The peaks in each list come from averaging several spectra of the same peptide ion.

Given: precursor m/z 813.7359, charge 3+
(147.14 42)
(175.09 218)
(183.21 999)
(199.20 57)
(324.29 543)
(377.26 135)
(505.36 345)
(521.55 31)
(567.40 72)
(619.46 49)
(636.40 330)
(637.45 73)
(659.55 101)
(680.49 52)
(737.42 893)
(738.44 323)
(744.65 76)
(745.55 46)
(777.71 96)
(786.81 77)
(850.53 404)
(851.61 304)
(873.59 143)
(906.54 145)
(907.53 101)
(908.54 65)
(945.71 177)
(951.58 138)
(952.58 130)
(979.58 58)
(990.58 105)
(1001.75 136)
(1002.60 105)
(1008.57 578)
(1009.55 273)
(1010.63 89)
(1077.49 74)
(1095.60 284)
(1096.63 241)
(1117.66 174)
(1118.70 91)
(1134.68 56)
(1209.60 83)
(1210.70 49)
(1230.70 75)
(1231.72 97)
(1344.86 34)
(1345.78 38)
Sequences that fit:
1. PILLIHGEQDNNSGTLTMQSDR (prob. 0.99)
Modifications: none
Molecular formula: C101H167N31O37S
Monoisotopic mass: 2438.1860 Da
Bonds covered: 15 of 21
Stretches of unproven order: P1-L3, H6-G7, D10-N11, S20-D21
Interpreted peaks: 175.09 = y1, 183.21 = a2, 324.29 = b3, 377.26 = y3, 505.36 = y4, 619.46 = y5-17, 636.40 = y5, 637.45 = y5 iso1, 659.55 = a6, 737.42 = y6, 738.44 = y6 iso1, 744.65 = b7, 745.55 = b7 iso1, 850.53 = y7, 873.59 = b8, 945.71 = y17^2+, 951.58 = y8, 990.58 = y9-18, 1001.75 = b9, 1002.60 = b9 iso1, 1008.57 = y9, 1009.55 = y9 iso1, 1077.49 = y10-18, 1095.60 = y10, 1096.63 = y10 iso1, 1209.60 = y11, 1210.70 = y11 iso1, 1230.70 = b11, 1344.86 = b12

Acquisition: The material is from Zea mays. Frag. method: HCD. The fragment scans are low resolution (about ±0.5 m/z).